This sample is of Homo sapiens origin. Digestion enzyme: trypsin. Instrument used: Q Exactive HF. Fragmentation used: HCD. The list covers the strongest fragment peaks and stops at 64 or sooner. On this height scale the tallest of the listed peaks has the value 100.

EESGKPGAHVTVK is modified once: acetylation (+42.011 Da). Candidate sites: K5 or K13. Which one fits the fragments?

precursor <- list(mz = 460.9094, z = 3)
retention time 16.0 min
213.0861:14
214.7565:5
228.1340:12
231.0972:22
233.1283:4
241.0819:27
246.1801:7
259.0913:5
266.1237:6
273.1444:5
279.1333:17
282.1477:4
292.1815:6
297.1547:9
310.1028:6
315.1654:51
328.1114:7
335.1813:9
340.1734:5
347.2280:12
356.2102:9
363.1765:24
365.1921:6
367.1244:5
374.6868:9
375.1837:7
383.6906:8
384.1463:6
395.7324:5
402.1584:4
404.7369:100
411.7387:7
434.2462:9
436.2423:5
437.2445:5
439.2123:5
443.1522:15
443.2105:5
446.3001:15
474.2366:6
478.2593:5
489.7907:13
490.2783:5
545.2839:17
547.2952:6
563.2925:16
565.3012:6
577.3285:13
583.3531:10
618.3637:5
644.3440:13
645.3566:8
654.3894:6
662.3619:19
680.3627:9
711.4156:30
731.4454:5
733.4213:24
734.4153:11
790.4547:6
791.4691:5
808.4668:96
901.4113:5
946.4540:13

The site is K5: EESGK(+42.01)PGAHVTVK. Localization to K5 is in line with y8^2 at 404.7369, y7 at 711.4156 and y8 at 808.4668; localization to K13 is not.

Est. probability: 99%
Explained peaks: 228.1340 (internal GK(+42.01)) | 231.0972 (a2) | 241.0819 (b2-H2O) | 246.1801 (y2) | 259.0913 (b2) | 266.1237 (internal GAH) | 292.1815 (y5^2) | 297.1547 (internal SGK(+42.01)-H2O) | 315.1654 (internal SGK(+42.01)) | 328.1114 (b3-H2O) | 347.2280 (y3) | 356.2102 (y7^2) | 363.1765 (internal PGAH) | 365.1921 (internal GAHV) | 395.7324 (y8-H2O^2) | 404.7369 (y8^2) | 446.3001 (y4) | 489.7907 (y9^2) | 563.2925 (internal PGAHVT) | 583.3531 (y5) | 654.3894 (y6) | 711.4156 (y7) | 790.4547 (y8-H2O) | 808.4668 (y8)